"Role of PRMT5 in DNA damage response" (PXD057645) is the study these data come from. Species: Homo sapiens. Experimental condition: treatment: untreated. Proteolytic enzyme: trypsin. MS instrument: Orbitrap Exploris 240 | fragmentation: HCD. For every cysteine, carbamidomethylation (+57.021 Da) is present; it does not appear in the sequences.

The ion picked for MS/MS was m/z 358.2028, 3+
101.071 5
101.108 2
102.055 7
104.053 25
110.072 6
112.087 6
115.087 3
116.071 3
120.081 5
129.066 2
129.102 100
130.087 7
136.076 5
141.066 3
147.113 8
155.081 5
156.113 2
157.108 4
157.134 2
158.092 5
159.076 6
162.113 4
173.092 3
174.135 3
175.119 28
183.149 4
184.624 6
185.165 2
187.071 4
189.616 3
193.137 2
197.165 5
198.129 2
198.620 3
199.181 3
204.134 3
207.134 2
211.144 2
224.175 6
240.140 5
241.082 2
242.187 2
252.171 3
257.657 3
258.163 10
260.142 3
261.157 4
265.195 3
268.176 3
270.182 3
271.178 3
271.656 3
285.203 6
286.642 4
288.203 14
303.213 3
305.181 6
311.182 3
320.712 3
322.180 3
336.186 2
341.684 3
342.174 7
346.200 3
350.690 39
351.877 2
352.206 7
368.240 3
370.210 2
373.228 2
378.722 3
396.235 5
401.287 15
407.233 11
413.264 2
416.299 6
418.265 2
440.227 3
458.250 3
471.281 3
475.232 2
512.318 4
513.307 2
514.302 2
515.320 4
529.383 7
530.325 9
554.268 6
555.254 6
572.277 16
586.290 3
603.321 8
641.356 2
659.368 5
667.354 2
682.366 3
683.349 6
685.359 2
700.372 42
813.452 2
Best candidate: MKLPGRENK
Probability: 0.99
Other candidates: none
Monoisotopic mass: 1071.5859 Da; Cleavages seen: 6 of 8; Source protein: Large ribosomal subunit protein eL18 (RPL18, Q07020); Protein's organism: Homo sapiens; Order not shown by the fragments: G5-E7
Fragment assignments: y1-18 129.102, y6 700.372, y6^2+ 350.690, immonium M 104.053, y7^2+ 407.233, y1 147.113, y5 603.321, immonium E 102.055, y1-17 130.087, y6-17^2+ 342.174, immonium R-17 112.087, internal PGREN 554.268, y6-17 683.349, y2 261.157, b2 260.142, y5-17 586.290, internal PGRE 440.227, y6-18^2+ 341.684, y8^2+ 471.281, internal PGR 311.182, y6-18 682.366, immonium K 101.108, y7 813.452, b3 373.228